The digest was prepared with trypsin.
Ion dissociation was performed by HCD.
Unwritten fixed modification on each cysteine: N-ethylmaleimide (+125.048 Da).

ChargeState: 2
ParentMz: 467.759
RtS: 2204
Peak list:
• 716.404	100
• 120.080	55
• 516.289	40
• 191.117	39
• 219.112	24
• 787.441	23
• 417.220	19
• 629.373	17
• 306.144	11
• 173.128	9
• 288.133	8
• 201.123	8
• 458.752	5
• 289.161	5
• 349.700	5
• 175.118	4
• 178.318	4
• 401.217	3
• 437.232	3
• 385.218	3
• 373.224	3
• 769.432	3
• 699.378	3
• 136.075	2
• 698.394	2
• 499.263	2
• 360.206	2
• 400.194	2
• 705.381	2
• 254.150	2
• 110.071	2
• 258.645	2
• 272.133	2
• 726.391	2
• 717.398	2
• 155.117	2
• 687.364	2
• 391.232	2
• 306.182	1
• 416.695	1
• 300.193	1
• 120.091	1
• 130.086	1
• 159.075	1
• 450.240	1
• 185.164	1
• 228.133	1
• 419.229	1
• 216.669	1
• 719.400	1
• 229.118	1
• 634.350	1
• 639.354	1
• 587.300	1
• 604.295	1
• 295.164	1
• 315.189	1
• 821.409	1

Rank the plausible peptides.
FASLVQNR 99%

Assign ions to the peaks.
  120.080 F immonium
  159.075 internal-AS
  173.128 internal-SL-CO
  175.118 y1
  191.117 a2
  201.123 internal-SL
  219.112 b2
  228.133 internal-VQ
  258.645 y4^2
  272.133 y2-NH3
  288.133 b3-H2O
  289.161 y2
  300.193 internal-SLV
  306.144 b3
  315.189 y5^2
  349.700 y6-H2O^2
  385.218 y7-H2O^2
  391.232 a4
  400.194 y3-NH3
  401.217 b4-H2O
  417.220 y3
  419.229 b4
  458.752 precursor-H2O^2
  499.263 y4-NH3
  516.289 y4
  629.373 y5
  698.394 y6-H2O
  699.378 y6-NH3
  716.404 y6
  769.432 y7-H2O
  787.441 y7

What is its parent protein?
Nucleosome assembly protein 1-like 1 (Rt10032_c04g1744, A0A511KBG7, Rhodotorula toruloides), residues 72 to 79 (shared; other genes: 3).